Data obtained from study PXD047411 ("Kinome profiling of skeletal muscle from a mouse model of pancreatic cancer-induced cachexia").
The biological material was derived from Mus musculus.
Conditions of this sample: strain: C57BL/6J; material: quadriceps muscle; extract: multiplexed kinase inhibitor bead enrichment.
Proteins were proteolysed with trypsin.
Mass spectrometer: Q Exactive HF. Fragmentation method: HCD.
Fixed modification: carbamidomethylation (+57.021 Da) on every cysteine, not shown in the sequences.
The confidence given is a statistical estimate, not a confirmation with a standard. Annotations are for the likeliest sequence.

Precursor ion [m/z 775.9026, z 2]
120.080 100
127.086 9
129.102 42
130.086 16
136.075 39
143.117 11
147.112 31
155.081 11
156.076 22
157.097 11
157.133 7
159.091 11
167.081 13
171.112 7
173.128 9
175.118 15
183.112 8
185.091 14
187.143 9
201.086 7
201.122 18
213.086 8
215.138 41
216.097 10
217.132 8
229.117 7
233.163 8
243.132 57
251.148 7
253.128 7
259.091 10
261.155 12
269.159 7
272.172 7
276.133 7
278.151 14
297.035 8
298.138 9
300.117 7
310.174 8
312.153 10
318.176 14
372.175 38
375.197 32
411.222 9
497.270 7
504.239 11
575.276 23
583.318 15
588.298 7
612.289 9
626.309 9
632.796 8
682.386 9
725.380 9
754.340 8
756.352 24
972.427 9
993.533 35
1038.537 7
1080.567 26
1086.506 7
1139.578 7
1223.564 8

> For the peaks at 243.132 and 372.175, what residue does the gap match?
Taking the difference yields 129.043, in agreement with glutamate (E), residue mass 129.043.

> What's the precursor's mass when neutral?
1549.791 Da = 2 × (m/z − 1.00728).

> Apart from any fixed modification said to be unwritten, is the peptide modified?
Modifications to report: none.

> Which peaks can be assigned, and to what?
156.076 y1; 269.159 y2; 583.318 y5; 682.386 y6; 993.533 y9; 497.270 y9++; 1080.567 y10; 243.132 b2; 372.175 b3; 251.148 y2-H2O; 215.138 a2; 300.117 internal-SPD; 312.153 internal-PDV; 411.222 internal-PDVV; 626.309 internal-PDVVSQ

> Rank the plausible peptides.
{"LEEVSPDVVSQVLH": "very strong, 99%"}

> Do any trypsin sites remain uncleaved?
No missed cleavages.

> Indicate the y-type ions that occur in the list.
y1, y2, y5, y6, y9 and y10.

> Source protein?
Kelch-like protein 40 (Klhl40, Q9D783), residues 74 to 87.

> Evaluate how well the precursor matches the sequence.
Calculated m/z: 775.9067; error: -5.2 ppm.